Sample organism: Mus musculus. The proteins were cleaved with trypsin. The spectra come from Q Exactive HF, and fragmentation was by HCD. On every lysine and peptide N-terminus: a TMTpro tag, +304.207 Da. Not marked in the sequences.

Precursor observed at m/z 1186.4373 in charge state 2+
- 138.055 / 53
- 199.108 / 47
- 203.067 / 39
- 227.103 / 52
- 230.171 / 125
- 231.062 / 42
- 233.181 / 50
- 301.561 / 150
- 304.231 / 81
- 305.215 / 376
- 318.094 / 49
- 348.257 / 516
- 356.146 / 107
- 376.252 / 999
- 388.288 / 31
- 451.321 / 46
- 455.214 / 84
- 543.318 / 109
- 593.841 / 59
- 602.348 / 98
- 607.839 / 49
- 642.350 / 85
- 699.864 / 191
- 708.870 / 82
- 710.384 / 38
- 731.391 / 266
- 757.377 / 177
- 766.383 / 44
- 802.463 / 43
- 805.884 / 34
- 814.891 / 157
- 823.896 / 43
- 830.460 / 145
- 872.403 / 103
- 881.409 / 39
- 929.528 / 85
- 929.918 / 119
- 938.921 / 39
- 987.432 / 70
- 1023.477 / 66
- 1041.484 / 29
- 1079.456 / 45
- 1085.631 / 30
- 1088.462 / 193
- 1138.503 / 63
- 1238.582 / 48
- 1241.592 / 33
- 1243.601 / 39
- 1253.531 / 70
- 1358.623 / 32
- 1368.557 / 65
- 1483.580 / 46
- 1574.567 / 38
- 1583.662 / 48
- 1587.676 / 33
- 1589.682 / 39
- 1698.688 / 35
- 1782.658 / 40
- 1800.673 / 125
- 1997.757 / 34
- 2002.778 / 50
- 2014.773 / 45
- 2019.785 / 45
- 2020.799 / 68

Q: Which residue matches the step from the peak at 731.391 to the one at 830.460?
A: The gap comes to 99.069. The residue that fits is valine (V), residue mass 99.068.

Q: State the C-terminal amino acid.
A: That is aspartate (D).

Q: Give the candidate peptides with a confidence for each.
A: APEEVVRES[+79.9663]DDDDDDS[+79.9663]D (99%)

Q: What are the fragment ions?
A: 199.108 internal-PE-CO, 203.067 y2-H3PO4+, 227.103 internal-PE, 231.062 internal-DD, 305.215 cleaved tag, 318.094 y3-H3PO4+, 348.257 a1+, 356.146 internal-PEE, 376.252 b1+, 455.214 internal-PEEV, 602.348 b3+, 607.839 b8++, 642.350 b9-H3PO4++, 699.864 b10-H3PO4++, 710.384 internal-PEEVVR, 731.391 b4+, 757.377 b11-H3PO4++, 802.463 a5+, 814.891 b12-H3PO4++, 830.460 b5+, 872.403 b13-H3PO4++, 929.528 b6+, 929.918 b14-H3PO4++, 987.432 b15-H3PO4++, 1085.631 b7+